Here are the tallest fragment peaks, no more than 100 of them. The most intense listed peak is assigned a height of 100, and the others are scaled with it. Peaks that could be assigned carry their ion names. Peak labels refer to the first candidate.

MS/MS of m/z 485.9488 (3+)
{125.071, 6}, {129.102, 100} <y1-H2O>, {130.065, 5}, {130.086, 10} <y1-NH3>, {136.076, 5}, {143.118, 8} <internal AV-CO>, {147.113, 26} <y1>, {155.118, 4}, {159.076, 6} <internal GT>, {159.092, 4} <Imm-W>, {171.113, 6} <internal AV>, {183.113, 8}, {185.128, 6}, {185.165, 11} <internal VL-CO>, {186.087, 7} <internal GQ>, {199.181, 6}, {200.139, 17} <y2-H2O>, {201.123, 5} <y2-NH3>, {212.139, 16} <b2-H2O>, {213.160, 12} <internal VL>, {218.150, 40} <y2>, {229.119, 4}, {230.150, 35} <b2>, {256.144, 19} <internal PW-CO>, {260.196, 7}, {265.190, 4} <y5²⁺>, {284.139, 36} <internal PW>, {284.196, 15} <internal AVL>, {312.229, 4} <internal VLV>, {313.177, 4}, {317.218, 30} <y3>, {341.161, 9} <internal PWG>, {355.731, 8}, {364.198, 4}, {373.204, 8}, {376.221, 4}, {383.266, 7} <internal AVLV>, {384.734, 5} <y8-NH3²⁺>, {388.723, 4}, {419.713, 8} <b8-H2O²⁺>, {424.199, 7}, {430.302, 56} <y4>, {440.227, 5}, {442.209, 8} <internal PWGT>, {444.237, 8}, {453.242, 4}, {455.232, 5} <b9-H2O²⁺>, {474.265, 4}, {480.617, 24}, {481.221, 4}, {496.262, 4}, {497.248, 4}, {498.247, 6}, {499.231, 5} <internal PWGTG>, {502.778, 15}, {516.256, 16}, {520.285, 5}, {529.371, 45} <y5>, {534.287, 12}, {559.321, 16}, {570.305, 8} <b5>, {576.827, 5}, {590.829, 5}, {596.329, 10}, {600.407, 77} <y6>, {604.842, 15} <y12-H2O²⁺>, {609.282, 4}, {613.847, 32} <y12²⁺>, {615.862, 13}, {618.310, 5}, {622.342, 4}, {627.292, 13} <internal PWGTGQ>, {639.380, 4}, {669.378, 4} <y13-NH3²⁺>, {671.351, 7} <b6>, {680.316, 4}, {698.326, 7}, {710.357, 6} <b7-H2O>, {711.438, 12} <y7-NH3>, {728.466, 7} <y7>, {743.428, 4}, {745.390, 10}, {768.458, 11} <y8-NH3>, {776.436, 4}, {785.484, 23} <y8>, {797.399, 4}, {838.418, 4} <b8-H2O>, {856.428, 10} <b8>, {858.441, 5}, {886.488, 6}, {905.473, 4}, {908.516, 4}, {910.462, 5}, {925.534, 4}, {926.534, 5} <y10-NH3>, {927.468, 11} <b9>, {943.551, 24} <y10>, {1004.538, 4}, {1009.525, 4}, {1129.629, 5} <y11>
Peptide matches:
- TKPWGTGQAVLVAK (99%)
PTMs: none; Molecular formula: C67H110N18O18; Share of listed intensity explained: 71%; Bonds covered: 12 of 13; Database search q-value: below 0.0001; From protein: Nucleotidyltransferase (ABID13_001923, A0AA41K4Y9); Observed mass: 1454.825 Da; Order taken from the database: T1-K2

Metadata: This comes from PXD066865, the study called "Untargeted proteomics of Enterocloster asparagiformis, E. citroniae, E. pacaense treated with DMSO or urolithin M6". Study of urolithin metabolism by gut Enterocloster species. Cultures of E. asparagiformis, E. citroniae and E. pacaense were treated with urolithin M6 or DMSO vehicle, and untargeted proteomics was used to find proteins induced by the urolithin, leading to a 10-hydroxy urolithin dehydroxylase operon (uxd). Sample details: material: cell lysate; treatment: vehicle (DMSO); time: 4 h. Digested with trypsin. Measurements were performed with Orbitrap Fusion as the instrument.